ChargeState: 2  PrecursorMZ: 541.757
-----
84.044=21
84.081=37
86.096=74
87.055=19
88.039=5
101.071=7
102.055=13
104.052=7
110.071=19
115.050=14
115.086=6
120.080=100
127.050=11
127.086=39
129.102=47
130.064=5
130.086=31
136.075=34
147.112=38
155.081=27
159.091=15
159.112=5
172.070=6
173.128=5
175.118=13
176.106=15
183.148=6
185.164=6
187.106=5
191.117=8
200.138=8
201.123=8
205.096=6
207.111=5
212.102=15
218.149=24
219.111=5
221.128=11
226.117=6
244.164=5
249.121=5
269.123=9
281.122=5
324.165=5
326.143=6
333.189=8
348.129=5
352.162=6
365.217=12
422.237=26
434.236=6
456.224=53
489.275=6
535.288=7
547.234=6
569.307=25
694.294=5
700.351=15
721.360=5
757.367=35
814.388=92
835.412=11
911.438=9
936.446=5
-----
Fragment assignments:
imm(K-NH3): 84.08
a2: 87.06
imm(M): 104.05
b2: 115.05
imm(F): 120.08
int. GP-CO: 127.09
y1-H2O: 129.10
y1-NH3: 130.09
y1: 147.11
int. GP: 155.08
b3: 172.07
int. FA-CO: 191.12
y2-H2O: 200.14
y2-NH3: 201.12
int. FG: 205.10
int. GGP: 212.10
y2: 218.15
int. FA: 219.11
b4: 269.12
b5: 326.14
int. FGF: 352.16
y3: 365.22
y4: 422.24
y9^2: 456.22
int. PGGMFG: 547.23
y5: 569.31
y6: 700.35
y7: 757.37
y8: 814.39
y9: 911.44
Peptide call: GGGPGGMFGFAK
Estimated confidence: 99%
Other possibilities: none
Modified residues: none | Monoisotopic mass: 1081.5015 Da | Intensity explained: 67% | Protein's organism: Mytilus edulis | Stretches of unproven order: none

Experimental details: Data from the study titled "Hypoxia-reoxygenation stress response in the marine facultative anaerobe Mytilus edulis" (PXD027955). The sample is from Mytilus edulis. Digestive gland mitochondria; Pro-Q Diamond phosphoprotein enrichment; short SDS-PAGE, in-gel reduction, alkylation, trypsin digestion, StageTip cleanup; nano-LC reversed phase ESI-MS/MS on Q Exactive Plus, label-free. Sample conditions: material: digestive gland mitochondria; extract: phosphoprotein enrichment; treatment: hypoxia-reoxygenation (10 min anoxia, 15 min reoxygenation). Protein digestion was performed with trypsin.